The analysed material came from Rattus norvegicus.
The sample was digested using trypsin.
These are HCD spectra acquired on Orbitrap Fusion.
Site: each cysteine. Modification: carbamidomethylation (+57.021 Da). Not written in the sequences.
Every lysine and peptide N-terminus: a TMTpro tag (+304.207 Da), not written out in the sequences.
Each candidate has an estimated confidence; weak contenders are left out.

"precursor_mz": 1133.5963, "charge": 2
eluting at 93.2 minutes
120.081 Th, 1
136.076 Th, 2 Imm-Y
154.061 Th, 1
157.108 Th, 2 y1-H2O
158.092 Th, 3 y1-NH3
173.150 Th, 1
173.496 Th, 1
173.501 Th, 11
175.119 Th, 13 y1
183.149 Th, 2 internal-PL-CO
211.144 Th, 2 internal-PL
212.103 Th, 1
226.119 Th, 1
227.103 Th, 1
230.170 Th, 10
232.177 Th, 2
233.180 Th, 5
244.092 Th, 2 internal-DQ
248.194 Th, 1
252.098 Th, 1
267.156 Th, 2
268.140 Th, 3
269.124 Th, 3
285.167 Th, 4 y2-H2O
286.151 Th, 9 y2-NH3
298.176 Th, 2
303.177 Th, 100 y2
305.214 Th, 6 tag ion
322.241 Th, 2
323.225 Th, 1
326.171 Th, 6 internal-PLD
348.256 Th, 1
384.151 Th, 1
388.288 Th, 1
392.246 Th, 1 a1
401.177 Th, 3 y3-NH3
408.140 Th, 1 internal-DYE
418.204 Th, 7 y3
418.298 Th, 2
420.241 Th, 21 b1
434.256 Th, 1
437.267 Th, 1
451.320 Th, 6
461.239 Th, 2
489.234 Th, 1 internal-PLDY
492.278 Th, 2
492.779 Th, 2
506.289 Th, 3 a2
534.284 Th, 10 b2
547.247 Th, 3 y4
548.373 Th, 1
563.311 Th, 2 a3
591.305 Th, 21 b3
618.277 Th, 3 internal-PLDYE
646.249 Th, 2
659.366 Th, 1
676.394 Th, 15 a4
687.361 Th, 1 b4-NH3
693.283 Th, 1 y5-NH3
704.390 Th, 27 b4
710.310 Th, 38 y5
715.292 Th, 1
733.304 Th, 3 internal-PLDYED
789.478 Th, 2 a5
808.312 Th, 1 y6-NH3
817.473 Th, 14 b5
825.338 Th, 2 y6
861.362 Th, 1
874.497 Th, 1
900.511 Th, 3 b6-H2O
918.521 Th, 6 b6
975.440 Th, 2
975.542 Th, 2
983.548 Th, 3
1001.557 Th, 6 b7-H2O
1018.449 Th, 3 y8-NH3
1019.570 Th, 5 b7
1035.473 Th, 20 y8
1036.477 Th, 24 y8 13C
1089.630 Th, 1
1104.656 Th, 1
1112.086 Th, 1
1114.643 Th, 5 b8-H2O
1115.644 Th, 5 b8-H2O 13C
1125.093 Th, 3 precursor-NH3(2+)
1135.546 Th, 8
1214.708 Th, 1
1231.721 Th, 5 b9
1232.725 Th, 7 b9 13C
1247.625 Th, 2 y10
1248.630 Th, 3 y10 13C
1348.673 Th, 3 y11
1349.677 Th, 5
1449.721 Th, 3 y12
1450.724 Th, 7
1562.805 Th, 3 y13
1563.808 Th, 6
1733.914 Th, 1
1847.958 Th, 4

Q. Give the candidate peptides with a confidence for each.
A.
1) DNGILTTLVPLDYEDQR (prob. 99%)

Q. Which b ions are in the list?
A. b1, b2, b3, b4, b5, b6, b7 and b9.

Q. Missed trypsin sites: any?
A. It has none.

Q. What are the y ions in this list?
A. y1, y2, y3, y4, y5, y6, y8, y10, y11, y12 and y13.